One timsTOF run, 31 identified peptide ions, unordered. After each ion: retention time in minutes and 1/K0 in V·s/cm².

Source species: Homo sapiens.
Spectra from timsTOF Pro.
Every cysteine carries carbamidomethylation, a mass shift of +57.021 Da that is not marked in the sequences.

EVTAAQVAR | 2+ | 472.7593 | 21.8 min | 0.807
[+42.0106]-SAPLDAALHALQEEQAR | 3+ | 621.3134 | 89.5 min | 0.877
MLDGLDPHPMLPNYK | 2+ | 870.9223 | 64.2 min | 1.096
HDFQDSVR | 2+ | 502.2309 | 19.8 min | 0.844
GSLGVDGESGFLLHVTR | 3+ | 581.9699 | 65.0 min | 0.901
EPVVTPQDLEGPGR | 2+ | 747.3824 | 50.1 min | 1.005
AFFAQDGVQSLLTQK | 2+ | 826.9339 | 76.0 min | 1.066
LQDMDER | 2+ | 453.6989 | 18.7 min | 0.802
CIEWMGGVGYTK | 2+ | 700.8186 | 58.6 min | 0.982
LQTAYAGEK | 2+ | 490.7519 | 21.4 min | 0.809
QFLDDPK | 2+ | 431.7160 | 31.6 min | 0.807
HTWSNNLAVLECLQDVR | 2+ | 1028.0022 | 74.2 min | 1.174
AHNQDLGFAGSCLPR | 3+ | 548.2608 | 44.2 min | 0.855
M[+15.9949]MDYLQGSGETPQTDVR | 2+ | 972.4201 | 47.1 min | 1.130
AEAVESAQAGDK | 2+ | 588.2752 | 15.2 min | 0.859
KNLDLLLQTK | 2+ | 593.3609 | 45.2 min | 0.930
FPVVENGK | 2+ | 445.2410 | 31.6 min | 0.796
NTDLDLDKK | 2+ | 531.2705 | 21.6 min | 0.860
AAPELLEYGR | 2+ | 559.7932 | 48.8 min | 0.890
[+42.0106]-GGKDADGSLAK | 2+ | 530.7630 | 20.4 min | 0.865
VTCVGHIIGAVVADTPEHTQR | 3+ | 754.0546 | 56.1 min | 1.032
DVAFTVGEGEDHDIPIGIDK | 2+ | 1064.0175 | 70.1 min | 1.251
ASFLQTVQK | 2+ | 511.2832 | 40.4 min | 0.837
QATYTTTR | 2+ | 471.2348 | 7.0 min | 0.803
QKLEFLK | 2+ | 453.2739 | 33.6 min | 0.861
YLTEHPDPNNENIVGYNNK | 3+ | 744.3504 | 42.8 min | 0.882
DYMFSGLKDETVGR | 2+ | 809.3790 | 57.0 min | 1.062
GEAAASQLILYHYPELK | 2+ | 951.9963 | 65.2 min | 1.223
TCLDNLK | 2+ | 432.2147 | 28.0 min | 0.796
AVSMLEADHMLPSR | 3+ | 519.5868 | 54.8 min | 0.855
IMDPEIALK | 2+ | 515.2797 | 54.0 min | 0.833